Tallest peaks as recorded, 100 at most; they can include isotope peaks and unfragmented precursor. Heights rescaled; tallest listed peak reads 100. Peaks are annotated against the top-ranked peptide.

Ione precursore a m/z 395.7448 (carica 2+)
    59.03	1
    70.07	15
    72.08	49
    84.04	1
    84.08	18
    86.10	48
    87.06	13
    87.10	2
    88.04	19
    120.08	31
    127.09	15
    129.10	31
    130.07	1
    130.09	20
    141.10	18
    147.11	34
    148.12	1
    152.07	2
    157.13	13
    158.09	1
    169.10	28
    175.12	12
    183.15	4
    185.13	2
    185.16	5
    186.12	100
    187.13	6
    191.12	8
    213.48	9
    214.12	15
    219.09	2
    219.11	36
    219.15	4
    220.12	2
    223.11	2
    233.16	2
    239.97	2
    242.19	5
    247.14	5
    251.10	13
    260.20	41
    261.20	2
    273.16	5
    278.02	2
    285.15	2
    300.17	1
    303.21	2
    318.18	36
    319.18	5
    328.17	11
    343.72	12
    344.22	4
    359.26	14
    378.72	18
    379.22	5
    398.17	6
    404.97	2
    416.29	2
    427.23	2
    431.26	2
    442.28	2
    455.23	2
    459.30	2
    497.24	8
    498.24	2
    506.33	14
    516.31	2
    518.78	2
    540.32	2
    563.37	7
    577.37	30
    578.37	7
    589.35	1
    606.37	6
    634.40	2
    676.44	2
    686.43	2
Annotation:
147.11 → y1 +K
260.20 → y2 +I
359.26 → y3 +V
506.33 → y4 +F
577.37 → y5 +A
676.44 → y6 +V
214.12 → b2 +NV
285.15 → b3 +A
129.10 → y1-H2O
130.09 → y1-NH3
242.19 → y2-H2O
87.06 → a1
186.12 → a2
191.12 → internal AF-CO
219.11 → internal AF
219.15 → internal FV-CO
247.14 → internal FV
318.18 → internal VAF
431.26 → internal AFVI
72.08 → Imm-V
84.08 → Imm-K-NH3
86.10 → Imm-L/I
120.08 → Imm-F
87.10 → Imm-L/I M+1
148.12 → y1 M+1
187.13 → a2 M+1
220.12 → internal AF M+1
261.20 → y2 M+1
319.18 → internal VAF M+1
578.37 → y5 M+1
Suggested sequence: NVAFVIK, probability 50%; alternatively NVAFVLK, probability 50%
I/L variants: identical fragment masses.

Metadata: Biological source: Dreissena polymorpha. The protease here was trypsin. The measurements were made on Q Exactive.